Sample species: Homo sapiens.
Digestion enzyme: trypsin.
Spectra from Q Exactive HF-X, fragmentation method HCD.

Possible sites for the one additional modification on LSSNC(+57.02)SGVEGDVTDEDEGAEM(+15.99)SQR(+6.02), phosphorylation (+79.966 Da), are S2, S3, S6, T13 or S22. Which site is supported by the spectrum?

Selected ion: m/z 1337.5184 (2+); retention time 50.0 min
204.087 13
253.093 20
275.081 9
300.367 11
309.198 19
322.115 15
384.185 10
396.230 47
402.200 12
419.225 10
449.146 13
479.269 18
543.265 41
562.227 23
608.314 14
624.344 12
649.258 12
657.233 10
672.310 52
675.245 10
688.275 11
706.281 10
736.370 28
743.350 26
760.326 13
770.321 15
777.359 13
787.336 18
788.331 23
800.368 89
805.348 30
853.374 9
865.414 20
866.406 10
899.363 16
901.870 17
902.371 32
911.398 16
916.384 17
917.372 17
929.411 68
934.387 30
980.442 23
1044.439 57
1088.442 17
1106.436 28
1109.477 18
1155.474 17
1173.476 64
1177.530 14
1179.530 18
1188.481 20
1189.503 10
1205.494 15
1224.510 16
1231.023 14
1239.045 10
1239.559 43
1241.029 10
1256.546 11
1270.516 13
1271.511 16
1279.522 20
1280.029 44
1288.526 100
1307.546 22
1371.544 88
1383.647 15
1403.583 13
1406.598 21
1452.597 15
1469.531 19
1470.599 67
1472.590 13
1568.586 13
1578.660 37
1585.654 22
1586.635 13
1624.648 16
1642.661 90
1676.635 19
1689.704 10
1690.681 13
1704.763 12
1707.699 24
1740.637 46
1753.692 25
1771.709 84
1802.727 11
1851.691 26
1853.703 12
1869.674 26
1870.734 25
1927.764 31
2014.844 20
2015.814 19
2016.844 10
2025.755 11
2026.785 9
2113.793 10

The modification resides on T13; written in full, LSSNC(+57.02)SGVEGDVT(+79.97)DEDEGAEM(+15.99)SQR(+6.02). The modification must be on T13, not on S6, to fit b8 at 805.348, b9 at 934.387 and y15 at 1740.637. Putting the modification on T13 matches y7 at 800.368, y8 at 929.411 and y10 at 1173.476; putting it on S22 does not. A fit to b8 at 805.348, b9 at 934.387 and y15 at 1740.637 is obtained with T13 and not with S3.

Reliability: near certain
Interpreted peaks: y11 (1288.53); y15-H3PO4 (1642.66); y7 (800.37); y12-H3PO4 (1371.54); y16-H3PO4 (1771.71); y8 (929.41); y13-H3PO4 (1470.60); y10 (1173.48); y9 (1044.44); y5 (672.31); y3 (396.23); y15 (1740.64); y4 (543.27); y18-H3PO4 (1927.76); b8 (805.35); b9 (934.39); b11 (1106.44); y7-CH4SO (736.37); y16-H2O (1851.69); y6 (743.35); y16 (1869.67); y9-CH4SO (980.44); b8-NH3 (788.33); b5 (562.23); y14-H3PO4 (1585.65); y19-H3PO4 (2014.84); b12-NH3 (1188.48); y8-CH4SO (865.41); y2 (309.20); y12 (1469.53); y15-CH4SO (1676.64); y4-CH4SO (479.27); b8-H2O (787.34); y10-CH4SO (1109.48); b9-H2O (916.38); b11-H2O (1088.44); b9-NH3 (917.37); y10-H2O (1155.47); y11-CH4SO (1224.51); y11-H2O isotope (1271.51); y8-H2O (911.40); b12 (1205.49); y5-CH4SO (608.31); y13 (1568.59); y11-H2O (1270.52); b14-H3PO4 (1403.58); a8 (777.36); int SSNC(+57.02) (449.15); b6 (649.26); b4 (402.20); b7-H2O (688.28); y18 (2025.76); b4-H2O (384.19); b20-H2O (2113.79); b7 (706.28); int NC(+57.02) (275.08)